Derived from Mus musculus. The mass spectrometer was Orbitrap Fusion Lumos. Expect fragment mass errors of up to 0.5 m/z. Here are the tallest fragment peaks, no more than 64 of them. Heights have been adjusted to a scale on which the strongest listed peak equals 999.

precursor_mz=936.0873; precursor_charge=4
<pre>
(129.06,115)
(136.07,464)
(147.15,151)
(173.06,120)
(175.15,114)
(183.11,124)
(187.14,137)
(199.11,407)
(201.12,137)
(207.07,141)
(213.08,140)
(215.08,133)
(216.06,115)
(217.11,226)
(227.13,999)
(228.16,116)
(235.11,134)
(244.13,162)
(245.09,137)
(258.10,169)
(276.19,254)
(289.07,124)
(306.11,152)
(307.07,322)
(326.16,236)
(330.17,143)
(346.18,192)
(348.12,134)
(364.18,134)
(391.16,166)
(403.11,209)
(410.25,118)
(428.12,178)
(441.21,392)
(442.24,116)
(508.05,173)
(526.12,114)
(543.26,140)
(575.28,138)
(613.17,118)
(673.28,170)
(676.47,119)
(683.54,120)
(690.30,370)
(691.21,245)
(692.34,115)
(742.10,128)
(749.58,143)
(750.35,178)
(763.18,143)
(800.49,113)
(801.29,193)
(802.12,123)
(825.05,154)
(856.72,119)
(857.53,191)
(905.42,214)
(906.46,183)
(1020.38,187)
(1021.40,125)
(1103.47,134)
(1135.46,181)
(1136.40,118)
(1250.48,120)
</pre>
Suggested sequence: not identified
Precursor neutral mass: 3740.320 Da